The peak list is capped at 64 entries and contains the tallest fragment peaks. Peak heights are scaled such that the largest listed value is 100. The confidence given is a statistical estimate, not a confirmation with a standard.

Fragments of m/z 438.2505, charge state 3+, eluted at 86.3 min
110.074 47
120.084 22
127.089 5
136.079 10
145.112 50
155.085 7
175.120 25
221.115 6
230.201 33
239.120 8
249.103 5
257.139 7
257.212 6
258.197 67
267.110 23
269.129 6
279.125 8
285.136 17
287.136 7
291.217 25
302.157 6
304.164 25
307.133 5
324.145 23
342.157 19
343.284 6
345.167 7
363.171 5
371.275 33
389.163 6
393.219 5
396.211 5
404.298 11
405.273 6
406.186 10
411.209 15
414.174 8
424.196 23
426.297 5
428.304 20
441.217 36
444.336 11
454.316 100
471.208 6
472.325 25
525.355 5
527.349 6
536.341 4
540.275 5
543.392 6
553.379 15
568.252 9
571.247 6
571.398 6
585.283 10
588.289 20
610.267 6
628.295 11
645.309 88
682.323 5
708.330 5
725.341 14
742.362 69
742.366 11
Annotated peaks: 454.316 is b3-H2O+, 645.309 is y5+, 742.362 is y6+, 258.197 is b1+, 110.074 is Imm-H, 441.217 is y3+, 371.275 is b2+, 230.201 is a1+, 175.120 is y1+, 472.325 is b3+, 304.164 is y2+, 267.110 is internal-HE, 424.196 is y3-NH3+, 588.289 is y4+, 342.157 is internal-GFH, 285.136 is internal-FH, 553.379 is b4-H2O+, 725.341 is y6-NH3+, 444.336 is a3+, 628.295 is y5-NH3+, 568.252 is internal-PGFHE, 287.136 is y2-NH3+, 257.139 is internal-FH-CO, 221.115 is y3++, 343.284 is a2+, 571.398 is b4+, 363.171 is y6-NH3++
ID: (itraq4)-LLTVPGFHER 99%
PTMs: an iTRAQ 4-plex tag on the N-terminus; Calculated monoisotopic mass: 1311.7421 Da; Error: -9.5 ppm; Explained intensity: 67%; Protein's organism: Acidithiobacillus ferrooxidans; Precursor neutral mass: 1311.730 Da

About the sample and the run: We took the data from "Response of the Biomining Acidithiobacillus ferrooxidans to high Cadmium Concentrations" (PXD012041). Source species: Acidithiobacillus ferrooxidans ATCC 53993. Protease: trypsin. The instrument in this experiment was TripleTOF 5600.